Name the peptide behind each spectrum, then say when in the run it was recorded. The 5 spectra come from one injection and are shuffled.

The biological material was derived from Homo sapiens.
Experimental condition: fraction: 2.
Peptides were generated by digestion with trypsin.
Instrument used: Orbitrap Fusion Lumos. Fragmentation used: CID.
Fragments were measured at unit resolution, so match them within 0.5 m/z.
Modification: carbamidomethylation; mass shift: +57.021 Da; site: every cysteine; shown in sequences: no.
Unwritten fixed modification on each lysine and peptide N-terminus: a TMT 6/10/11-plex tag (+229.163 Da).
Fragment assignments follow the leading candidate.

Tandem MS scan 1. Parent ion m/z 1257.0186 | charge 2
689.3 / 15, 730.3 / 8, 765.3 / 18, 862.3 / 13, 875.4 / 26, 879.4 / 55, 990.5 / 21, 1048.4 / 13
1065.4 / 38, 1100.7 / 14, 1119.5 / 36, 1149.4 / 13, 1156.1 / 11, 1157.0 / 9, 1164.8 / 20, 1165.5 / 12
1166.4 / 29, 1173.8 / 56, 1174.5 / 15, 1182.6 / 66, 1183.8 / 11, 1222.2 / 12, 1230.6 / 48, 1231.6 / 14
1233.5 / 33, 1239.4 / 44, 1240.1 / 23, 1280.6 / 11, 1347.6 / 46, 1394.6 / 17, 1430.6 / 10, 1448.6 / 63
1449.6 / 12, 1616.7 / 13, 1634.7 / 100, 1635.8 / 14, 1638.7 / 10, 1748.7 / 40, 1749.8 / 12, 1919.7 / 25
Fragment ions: y7 (765.3) | y8 +N (879.4) | y9 +W (1065.4) | y10 +T (1166.4) | y11 +N (1280.6) | y12 +N (1394.6) | y14 +DE (1638.7) | b4 (689.3) | b6 +GE (875.4) | b7 +D (990.5) | b8 +E (1119.5) | b9 +N (1233.5) | b10 +N (1347.6) | b11 +T (1448.6) | b12 +W (1634.7) | b13 +N (1748.7) | b15 +GN (1919.7) | y8-NH3 (862.3) | y9-NH3 (1048.4) | y10-NH3 (1149.4) | b11-H2O (1430.6) | b12-H2O (1616.7) | b11 iso1 (1449.6) | b12 iso1 (1635.8) | b13 iso1 (1749.8)
Peptide: TQDDGEDENNTWNGNSTQQM
Estimated probability: 99%
RT: 47.9 min

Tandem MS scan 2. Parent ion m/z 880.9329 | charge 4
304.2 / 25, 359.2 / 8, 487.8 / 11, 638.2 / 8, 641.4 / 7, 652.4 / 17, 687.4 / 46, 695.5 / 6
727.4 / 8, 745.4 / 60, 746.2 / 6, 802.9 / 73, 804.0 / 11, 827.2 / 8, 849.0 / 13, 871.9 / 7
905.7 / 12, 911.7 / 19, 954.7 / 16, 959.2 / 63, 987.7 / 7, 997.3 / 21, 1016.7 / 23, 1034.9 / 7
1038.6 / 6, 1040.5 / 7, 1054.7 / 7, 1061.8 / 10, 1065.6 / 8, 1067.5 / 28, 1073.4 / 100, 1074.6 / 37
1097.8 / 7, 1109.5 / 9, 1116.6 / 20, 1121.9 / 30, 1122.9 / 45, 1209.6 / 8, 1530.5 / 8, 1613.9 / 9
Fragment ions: y2 +ER (304.2) | y9++ (687.4) | y15++ (959.2) | y18++ +ADD (1109.5) | y20++ +AE (1209.6) | b1 +E (359.2) | b4++ +EKE (487.8) | b7++ +EAE (652.4) | b9++ +AD (745.4) | b10++ +D (802.9) | b19+++ (911.7) | b20+++ +E (954.7) | b21+++ +Q (997.3) | b22+++ +I (1034.9) | b23+++ +D (1073.4) | b24+++ +E (1116.6) | b19-H2O+++ (905.7) | y16++ or y8 (1016.7) | b16-H2O++ or y17-NH3++ (1065.6) | b23-H2O+++ or b23-NH3+++ (1067.5)
Peptide: EEKEEAEADDGGQGEDKINEQIDER
Estimated probability: 99%
RT: 50.9 min

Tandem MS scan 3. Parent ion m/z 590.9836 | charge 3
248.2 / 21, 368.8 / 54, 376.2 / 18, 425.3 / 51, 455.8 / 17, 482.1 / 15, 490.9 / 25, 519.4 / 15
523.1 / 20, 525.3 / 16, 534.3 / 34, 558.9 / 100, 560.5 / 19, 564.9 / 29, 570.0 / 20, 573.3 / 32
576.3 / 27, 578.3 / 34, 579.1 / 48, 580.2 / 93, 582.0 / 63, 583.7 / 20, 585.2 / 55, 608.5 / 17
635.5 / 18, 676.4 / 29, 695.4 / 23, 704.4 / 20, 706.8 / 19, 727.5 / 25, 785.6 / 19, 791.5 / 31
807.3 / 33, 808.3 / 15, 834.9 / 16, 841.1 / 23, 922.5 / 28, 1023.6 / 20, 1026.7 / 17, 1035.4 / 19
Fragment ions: y6 (704.4) | y7 +S (791.5) | y8 +M (922.5) | y9 +L (1035.4) | y10++ +Q (582.0) | b3 +LQH (608.5) | b4++ +Q (368.8) | b5++ +L (425.3) | b6++ +M (490.9) | b7++ +S (534.3) | b10++ +TED (706.8) | b6-H2O++ (482.1) | b7-H2O++ (525.3) | a3 (580.2)
Peptide: LQHQLMSTEDALR
Estimated probability: 99%
RT: 65.4 min

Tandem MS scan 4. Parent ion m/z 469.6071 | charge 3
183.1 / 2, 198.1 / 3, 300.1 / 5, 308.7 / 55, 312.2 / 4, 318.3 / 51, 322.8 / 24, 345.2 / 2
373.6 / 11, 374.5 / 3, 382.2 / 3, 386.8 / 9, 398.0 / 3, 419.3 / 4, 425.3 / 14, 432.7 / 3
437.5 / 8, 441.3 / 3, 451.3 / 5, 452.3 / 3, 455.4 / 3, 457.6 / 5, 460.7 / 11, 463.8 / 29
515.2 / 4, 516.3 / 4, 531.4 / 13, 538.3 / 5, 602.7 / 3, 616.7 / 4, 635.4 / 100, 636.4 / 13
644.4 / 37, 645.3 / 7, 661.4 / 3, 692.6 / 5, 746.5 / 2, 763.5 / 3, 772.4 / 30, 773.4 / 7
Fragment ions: y2 +HR (312.2) | y3 +L (425.3) | y4 +L (538.3) | y5 +P (635.4) | y5++ (318.3) | y6 +Q (763.5) | b1 +D (345.2) | b2 +W (531.4) | b3 +L (644.4) | b3++ (322.8) | b4 +Q (772.4) | b4++ (386.8) | y6-NH3 (746.5) | parent-H2O+++ (463.8) | y5 iso1 (636.4) | b3 iso1 (645.3) | b4 iso1 (773.4)
Peptide: DWLQPLLHR
Estimated probability: 99%
RT: 97.1 min

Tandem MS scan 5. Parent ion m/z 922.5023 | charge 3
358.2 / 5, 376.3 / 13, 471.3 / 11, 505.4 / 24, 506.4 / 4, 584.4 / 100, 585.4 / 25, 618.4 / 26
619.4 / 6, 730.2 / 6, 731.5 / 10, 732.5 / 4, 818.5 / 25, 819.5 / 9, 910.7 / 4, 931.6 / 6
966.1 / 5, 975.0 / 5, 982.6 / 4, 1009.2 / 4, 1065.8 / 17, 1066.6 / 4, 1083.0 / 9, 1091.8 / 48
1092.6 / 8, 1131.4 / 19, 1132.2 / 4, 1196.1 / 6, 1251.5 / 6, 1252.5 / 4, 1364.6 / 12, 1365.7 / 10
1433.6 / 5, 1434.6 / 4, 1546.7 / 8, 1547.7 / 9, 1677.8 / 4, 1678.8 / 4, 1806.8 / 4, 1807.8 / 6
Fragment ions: y1 +K (376.3) | y2 +E (505.4) | y3 +L (618.4) | y4 +L (731.5) | y5 +S (818.5) | y6 +L (931.6) | y17++ (1091.8) | b2 +QI (471.3) | b3 +I (584.4) | b7 (982.6) | b11++ (730.2) | b18++ (1131.4) | b16-H2O++ (1009.2) | b17-H2O++ (1065.8) | y17-H2O++ or y17-NH3++ (1083.0) | y2 iso1 (506.4) | b3 iso1 (585.4) | y3 iso1 (619.4) | y4 iso1 (732.5) | y5 iso1 (819.5)
Peptide: QIIPPGFCTNTNDFLSLLEK
Estimated probability: 99%
RT: 157.1 min